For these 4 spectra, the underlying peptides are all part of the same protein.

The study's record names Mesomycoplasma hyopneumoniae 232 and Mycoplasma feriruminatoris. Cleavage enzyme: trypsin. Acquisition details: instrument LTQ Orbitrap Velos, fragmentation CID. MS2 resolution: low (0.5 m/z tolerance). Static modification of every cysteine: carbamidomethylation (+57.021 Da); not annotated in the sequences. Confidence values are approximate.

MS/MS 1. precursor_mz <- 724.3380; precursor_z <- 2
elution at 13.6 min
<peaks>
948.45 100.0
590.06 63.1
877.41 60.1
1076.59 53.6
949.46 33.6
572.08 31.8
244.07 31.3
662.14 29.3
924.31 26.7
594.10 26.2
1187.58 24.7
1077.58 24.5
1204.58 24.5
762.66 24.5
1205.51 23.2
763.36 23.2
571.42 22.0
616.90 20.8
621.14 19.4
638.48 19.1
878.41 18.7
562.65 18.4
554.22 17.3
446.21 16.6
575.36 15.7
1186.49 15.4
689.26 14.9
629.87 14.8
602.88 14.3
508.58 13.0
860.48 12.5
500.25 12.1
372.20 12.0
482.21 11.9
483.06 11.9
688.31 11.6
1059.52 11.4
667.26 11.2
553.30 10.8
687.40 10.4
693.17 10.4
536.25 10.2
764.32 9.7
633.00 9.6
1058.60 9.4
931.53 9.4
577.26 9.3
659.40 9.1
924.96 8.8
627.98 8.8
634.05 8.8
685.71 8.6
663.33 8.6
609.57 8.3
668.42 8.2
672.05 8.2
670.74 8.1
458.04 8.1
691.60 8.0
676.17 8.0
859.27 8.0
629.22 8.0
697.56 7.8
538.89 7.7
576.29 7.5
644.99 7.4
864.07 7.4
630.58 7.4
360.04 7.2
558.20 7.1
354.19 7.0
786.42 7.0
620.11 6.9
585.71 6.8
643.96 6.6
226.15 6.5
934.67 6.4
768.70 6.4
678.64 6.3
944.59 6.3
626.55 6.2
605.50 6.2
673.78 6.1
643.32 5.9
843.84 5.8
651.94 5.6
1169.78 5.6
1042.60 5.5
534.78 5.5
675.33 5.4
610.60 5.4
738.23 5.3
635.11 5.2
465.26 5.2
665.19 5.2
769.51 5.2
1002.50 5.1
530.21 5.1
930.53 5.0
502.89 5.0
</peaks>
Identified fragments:
446.21  y_4
575.36  y_5 +E
662.14  y_6 +S
763.36  y_7 +T
877.41  y_8 +N
948.45  y_9 +A
1076.59  y_10 +Q
538.89  y_10^2+
602.88  y_11^2+ +Q
638.48  y_12^2+ +A
372.20  b_4
500.25  b_5 +Q
571.42  b_6 +A
786.42  b_8 +NT
1002.50  b_10 +SE
558.20  y_5-NH3
930.53  y_9-H2O
1059.52  y_10-NH3
354.19  b_4-H2O
482.21  b_5-H2O
553.30  b_6-H2O
554.22  b_6-NH3
667.26  b_7-H2O
244.07  b_3 or y_2
1186.49  b_12-H2O or y_11-H2O
1187.58  b_12-NH3 or y_11-NH3
1204.58  y_11 or b_12
576.29  y_5 M+1
663.33  y_6 M+1
764.32  y_7 M+1
878.41  y_8 M+1
949.46  y_9 M+1
1077.58  y_10 M+1
Best hit: ATAQQANTSESDPK [0.99]

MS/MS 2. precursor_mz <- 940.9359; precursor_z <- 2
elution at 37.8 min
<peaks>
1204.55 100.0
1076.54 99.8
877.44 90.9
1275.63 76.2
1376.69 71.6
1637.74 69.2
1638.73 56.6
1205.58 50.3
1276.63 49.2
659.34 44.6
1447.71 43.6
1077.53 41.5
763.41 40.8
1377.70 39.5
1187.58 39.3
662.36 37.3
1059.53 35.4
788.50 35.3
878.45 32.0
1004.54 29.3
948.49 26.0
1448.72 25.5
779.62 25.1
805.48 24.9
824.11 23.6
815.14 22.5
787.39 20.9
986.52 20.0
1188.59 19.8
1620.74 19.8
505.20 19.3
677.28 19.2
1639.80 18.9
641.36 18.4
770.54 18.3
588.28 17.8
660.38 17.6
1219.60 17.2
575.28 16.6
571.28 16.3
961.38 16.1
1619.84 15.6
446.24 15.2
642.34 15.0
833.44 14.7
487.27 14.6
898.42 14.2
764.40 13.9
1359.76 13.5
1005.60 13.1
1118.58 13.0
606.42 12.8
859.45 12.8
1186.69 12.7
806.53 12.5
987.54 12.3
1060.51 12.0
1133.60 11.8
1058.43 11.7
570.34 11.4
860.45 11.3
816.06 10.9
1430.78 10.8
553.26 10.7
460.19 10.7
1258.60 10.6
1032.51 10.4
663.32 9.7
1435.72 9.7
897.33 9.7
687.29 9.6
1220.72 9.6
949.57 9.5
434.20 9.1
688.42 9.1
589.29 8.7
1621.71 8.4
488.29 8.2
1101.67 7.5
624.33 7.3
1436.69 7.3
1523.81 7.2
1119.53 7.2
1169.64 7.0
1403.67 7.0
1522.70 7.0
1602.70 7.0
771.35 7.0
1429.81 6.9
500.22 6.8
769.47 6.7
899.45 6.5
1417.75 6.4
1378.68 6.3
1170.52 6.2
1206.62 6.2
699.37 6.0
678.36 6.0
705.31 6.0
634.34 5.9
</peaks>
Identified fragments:
446.24  y_4
575.28  y_5 +E
662.36  y_6 +S
763.41  y_7 +T
877.44  y_8 +N
948.49  y_9 +A
1076.54  y_10 +Q
1204.55  y_11 +Q
1275.63  y_12 +A
1376.69  y_13 +T
1447.71  y_14 +A
824.11  y_16^2+ +AQ
434.20  b_4
505.20  b_5 +A
606.42  b_6 +T
677.28  b_7 +A
805.48  b_8 +Q
1004.54  b_10 +QA
1118.58  b_11 +N
1219.60  b_12 +T
1435.72  b_14 +SE
1522.70  b_15 +S
1637.74  b_16 +D
859.45  y_8-H2O
1059.53  y_10-NH3
1187.58  y_11-NH3
1258.60  y_12-NH3
1429.81  y_14-H2O
487.27  b_5-H2O
588.28  b_6-H2O
659.34  b_7-H2O
787.39  b_8-H2O
986.52  b_10-H2O
1101.67  b_11-NH3
1417.75  b_14-H2O
1619.84  b_16-H2O
1620.74  b_16-NH3
788.50  y_15^2+ or b_8-NH3
663.32  y_6 M+1
678.36  b_7 M+1
764.40  y_7 M+1
806.53  b_8 M+1
878.45  y_8 M+1
949.57  y_9 M+1
1005.60  b_10 M+1
1060.51  y_10-NH3 M+1
1077.53  y_10 M+1
1119.53  b_11 M+1
1188.59  y_11-NH3 M+1
1205.58  y_11 M+1
1220.72  b_12 M+1
1276.63  y_12 M+1
1377.70  y_13 M+1
1436.69  b_14 M+1
1448.72  y_14 M+1
1523.81  b_15 M+1
1621.71  b_16-NH3 M+1
1638.73  b_16 M+1
Best hit: SFAQATAQQANTSESDPK [0.99]

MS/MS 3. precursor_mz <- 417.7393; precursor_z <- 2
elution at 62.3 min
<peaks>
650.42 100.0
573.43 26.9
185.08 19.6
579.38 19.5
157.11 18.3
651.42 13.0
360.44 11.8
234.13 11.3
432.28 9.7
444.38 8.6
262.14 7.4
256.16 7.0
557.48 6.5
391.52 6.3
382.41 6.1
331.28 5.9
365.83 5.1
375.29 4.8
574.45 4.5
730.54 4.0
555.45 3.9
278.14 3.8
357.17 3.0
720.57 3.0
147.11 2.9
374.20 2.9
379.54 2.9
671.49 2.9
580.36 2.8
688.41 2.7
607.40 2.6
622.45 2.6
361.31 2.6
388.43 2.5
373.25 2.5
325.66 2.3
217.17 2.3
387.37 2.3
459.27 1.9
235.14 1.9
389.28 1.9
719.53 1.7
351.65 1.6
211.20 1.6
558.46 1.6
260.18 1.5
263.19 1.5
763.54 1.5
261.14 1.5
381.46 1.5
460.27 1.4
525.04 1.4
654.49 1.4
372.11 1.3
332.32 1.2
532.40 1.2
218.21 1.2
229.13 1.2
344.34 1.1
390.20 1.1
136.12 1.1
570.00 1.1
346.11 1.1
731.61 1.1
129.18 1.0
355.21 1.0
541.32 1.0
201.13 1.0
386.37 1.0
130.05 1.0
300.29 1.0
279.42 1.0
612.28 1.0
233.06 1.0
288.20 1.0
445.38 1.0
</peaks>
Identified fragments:
147.11  y_1 +K
262.14  y_2 +D
375.29  y_3 +L
432.28  y_4 +G
579.38  y_5 +F
650.42  y_6 +A
325.66  y_6^2+
382.41  y_7^2+ +L
185.08  b_2 +AL
256.16  b_3 +A
573.43  b_6 +FGL
688.41  b_7 +D
357.17  y_3-H2O
555.45  b_6-H2O
157.11  a_2
574.45  b_6 M+1
580.36  y_5 M+1
651.42  y_6 M+1
Best hit: ALAFGLDK [0.99]

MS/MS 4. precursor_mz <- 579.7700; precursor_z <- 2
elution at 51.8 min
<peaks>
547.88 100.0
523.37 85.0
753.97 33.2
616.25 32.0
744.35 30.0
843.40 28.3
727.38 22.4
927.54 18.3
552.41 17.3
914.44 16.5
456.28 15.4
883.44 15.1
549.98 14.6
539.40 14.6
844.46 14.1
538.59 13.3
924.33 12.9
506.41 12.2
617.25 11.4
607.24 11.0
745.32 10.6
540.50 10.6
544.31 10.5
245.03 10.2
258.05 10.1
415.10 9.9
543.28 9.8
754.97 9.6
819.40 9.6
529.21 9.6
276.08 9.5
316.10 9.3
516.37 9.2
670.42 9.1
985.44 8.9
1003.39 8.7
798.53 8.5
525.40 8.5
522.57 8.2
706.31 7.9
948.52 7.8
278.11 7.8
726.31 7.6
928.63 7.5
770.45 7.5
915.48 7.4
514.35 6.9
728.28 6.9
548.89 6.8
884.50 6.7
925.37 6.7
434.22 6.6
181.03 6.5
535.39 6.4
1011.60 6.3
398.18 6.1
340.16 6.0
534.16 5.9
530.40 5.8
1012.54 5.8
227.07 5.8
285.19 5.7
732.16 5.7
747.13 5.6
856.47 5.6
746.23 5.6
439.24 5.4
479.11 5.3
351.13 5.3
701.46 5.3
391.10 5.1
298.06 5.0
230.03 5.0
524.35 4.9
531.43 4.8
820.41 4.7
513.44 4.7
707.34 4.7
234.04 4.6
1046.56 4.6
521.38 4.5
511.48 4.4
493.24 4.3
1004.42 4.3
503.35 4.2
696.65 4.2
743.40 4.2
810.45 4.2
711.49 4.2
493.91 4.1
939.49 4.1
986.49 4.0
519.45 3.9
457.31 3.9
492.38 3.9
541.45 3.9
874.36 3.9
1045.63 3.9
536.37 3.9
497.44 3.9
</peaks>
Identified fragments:
285.19  y_2 +EH
398.18  y_3 +I
529.21  y_4 +M
616.25  y_5 +S
744.35  y_6 +Q
843.40  y_7 +V
914.44  y_8 +A
506.41  y_9^2+ +P
245.03  b_2 +M(ox)P
316.10  b_3 +A
415.10  b_4 +V
543.28  b_5 +Q
874.36  b_8 +SMI
1003.39  b_9 +E
726.31  y_6-H2O
227.07  b_2-H2O
298.06  b_3-H2O
743.40  b_7-H2O
856.47  b_8-H2O
985.44  b_9-H2O
617.25  y_5 M+1
745.32  y_6 M+1
844.46  y_7 M+1
915.48  y_8 M+1
1004.42  b_9 M+1
Best hit: M(ox)PAVQSMIEH [0.95]

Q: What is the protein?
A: Chaperone protein DnaK (dnaK, Q49539, Mesomycoplasma hyopneumoniae).

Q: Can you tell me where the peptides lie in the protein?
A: ALAFGLDK (152-159), MPAVQSMIEH (318-327), SFAQATAQQANTSESDPK (569-586), ATAQQANTSESDPK (573-586).

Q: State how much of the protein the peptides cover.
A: Together they cover 36 out of 600 residues (6%).